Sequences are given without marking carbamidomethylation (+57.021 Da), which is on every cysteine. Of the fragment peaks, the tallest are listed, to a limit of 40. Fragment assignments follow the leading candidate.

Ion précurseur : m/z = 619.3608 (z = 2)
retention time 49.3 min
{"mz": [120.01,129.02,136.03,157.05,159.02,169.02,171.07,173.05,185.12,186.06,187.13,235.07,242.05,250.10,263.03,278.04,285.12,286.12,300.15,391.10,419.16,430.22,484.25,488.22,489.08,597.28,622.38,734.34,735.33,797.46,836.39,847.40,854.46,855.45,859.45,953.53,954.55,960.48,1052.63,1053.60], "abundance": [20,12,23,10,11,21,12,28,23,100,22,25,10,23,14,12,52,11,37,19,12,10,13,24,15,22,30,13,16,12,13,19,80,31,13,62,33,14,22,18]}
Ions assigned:
185.12: y(1) +R(+10)
300.15: y(2) +D
484.25: y(4) +AL
597.28: y(5) +I
797.46: y(7) +SI
854.46: y(8) +G
953.53: y(9) +V
1052.63: y(10) +V
186.06: b(2) +GQ
285.12: b(3) +V
1053.60: b(11)
169.02: b(2)-17
855.45: y(8) isotope
954.55: y(9) isotope
Ranking: {"GQVVGSIIALDR(+10)": "almost certain, 99%"}
Monoisotopic mass: 1236.7066 Da
Matched intensity: 55%
Bonds covered: 8 of 11
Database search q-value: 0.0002
Source protein: Orotate phosphoribosyltransferase 1 (URA5, P13298)
Organism: Saccharomyces cerevisiae

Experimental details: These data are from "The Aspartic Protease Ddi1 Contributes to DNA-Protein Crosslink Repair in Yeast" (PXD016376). Species: Saccharomyces cerevisiae. Sample conditions: material: chromatin fraction. Protease used: trypsin. Which instrument and fragmentation? Orbitrap Fusion and HCD. Fragment m/z values are accurate only to about 0.5.